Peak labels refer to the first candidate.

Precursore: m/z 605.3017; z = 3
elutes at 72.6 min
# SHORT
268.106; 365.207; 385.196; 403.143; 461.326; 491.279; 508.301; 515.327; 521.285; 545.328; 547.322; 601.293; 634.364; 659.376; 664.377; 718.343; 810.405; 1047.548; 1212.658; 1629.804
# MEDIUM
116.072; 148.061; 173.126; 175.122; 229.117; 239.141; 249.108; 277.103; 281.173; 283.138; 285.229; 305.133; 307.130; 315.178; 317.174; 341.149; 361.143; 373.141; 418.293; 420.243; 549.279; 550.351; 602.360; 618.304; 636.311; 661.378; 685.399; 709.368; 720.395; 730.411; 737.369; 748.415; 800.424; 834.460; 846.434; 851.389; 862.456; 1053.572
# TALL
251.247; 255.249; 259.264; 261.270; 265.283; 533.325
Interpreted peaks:
- 175.122: y1
- 420.243: b1
- 515.327: y4
- 521.285: a2
- 549.279: b2
- 602.360: y5
- 618.304: b3-H2O
- 636.311: b3
- 685.399: y6-CH4SO
- 709.368: a4
- 737.369: b4
- 800.424: y7-CH4SO
Peptide call: [TMTpro]-DESTNVDM[Oxidation]SLVQR (90%)
PTMs: a TMTpro tag on the N-terminus and oxidation on M8 | Formula: C67[13C]7H125N19[15N]2O29S | Error: -0.9 ppm | Share of listed intensity explained: 12% | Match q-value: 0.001 | From protein: Annexin (Anxa11, G3HHA9) | Observed mass: 1812.883 Da

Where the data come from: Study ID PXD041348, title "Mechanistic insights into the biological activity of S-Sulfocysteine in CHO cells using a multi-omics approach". Biological source: Cricetulus griseus. The sample: run type: fraction series; strain: CHO-K1 GS; material: cells; extract: tryptic peptides, high pH reversed-phase fraction; fraction: fraction 1. For digestion, trypsin was used. Acquired on timsTOF Pro.